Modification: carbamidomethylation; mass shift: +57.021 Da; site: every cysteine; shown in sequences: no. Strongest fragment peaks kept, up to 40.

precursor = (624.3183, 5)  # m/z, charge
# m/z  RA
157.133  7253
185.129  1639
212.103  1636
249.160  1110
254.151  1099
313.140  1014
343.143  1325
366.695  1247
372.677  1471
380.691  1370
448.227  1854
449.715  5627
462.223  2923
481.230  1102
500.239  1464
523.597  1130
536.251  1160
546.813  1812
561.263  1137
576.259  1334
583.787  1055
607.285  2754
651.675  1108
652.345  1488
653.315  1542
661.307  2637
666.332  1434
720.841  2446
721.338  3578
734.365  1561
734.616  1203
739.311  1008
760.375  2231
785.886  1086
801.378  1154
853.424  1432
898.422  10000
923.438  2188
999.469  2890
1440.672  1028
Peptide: ALSDHHVYLEGTLLKPNMVTPGHACTQK - 0.90
Formula: C136H217N39O41S2
Matched intensity: 73%
Bond coverage: 12 of 27
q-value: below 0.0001
Observed mass: 3116.555 Da
Ions assigned: 157.133 is a2, 185.129 is b2, 212.103 is PN internal, 254.151 is b3-H2O, 343.143 is PNM internal, 372.677 is y6(2+), 380.691 is b7(2+), 449.715 is y8(2+), 462.223 is b8(2+), 500.239 is y9(2+), 523.597 is y14(3+), 536.251 is y4, 607.285 is y5, 651.675 is y18(3+), 653.315 is b12-H2O(2+), 661.307 is b6, 720.841 is y13(2+), 721.338 is y13(2+) M+1, 760.375 is b7, 898.422 is y8, 923.438 is b8, 999.469 is y9, 1440.672 is y13

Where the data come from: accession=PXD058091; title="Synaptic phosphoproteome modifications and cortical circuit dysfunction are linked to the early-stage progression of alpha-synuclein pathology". Sample organism: Mus musculus. The sample: strain: C57; material: sensorimotor cortex homogenate; treatment: alpha-synuclein preformed fibrils; time: 3 months post-injection; extract: phosphopeptide enrichment (PolyMAC). Digestion of the proteins employed trypsin. The mass spectrometer used was Orbitrap Fusion Lumos, with HCD as the fragmentation method.